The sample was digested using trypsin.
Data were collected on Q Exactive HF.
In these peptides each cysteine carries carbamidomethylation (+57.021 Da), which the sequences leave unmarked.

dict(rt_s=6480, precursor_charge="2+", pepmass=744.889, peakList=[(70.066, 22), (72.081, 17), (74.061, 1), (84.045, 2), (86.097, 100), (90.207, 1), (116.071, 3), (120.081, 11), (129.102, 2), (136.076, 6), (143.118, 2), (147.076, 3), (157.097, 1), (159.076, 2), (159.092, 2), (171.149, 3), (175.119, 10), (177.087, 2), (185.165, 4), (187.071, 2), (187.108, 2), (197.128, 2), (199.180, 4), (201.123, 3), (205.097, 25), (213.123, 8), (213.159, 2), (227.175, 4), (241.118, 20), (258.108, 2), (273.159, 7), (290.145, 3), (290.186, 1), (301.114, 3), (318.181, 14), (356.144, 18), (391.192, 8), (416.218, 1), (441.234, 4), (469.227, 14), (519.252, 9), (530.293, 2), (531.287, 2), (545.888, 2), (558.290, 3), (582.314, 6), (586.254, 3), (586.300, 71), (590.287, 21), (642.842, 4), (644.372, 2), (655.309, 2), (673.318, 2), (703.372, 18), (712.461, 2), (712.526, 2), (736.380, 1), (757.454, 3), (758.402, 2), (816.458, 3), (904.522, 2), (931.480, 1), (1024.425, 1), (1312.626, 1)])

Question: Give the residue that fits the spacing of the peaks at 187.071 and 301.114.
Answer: Spacing 114.043 -> asparagine (N), residue mass 114.043.

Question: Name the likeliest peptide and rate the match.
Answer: GENGQVFLLENLR
Certainty: 0.90

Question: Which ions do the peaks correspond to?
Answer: 72.081 [imm V], 84.045 [imm E-H2O], 86.097 [imm L/I], 120.081 [imm F], 159.076 [a2], 175.119 [y1], 187.071 [b2], 301.114 [b3], 531.287 [y4], 644.372 [y5], 736.380 [prec-NH3^2], 757.454 [y6], 904.522 [y7]